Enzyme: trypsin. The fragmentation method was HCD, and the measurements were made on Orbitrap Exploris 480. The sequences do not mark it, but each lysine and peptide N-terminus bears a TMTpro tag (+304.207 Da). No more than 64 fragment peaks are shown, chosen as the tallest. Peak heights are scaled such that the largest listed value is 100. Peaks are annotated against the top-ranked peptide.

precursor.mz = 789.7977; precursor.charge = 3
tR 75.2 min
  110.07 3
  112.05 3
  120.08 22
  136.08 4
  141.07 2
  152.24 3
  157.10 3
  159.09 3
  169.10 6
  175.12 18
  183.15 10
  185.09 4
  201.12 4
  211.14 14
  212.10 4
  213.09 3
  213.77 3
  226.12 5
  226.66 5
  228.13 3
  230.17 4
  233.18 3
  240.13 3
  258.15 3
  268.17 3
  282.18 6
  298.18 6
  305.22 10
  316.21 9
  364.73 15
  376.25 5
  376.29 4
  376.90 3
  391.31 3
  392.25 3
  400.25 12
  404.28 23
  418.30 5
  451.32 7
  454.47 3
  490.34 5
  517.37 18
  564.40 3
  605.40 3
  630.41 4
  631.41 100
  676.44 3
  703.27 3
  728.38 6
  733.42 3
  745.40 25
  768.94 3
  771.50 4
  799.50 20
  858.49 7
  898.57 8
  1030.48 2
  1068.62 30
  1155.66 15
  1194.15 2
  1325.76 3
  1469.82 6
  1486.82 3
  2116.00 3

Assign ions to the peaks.
175.12: y1 +R, 745.40: y7, 858.49: y8 +L, 1068.62: y10 +PL, 1155.66: y11 +S, 1325.76: y13 +GL, 1469.82: y15 +GS, 404.28: b1 +V, 517.37: b2 +I, 631.41: b3 +N, 799.50: b5 +PA, 898.57: b6 +V, 728.38: y7-NH3, 376.29: a1, 771.50: a5, 157.10: VG internal, 169.10: PA internal, 183.15: PL-CO internal, 185.09: SP internal, 201.12: LS internal, 211.14: PL internal, 212.10: NP internal, 228.13: IN internal, 240.13: SGL-H2O internal, 258.15: SGL internal, 268.17: PAV internal, 282.18: PLA internal, 298.18: LSP internal, 605.40: PLLPLA internal, 305.22: whole tag

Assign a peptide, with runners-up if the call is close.
VINPAVGSGLSPLLPLAMSAR [very strong]

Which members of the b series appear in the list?
b1, b2, b3, b5 and b6.

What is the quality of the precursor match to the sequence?
By calculation the m/z is 789.7966, which means an error of +1.4 ppm.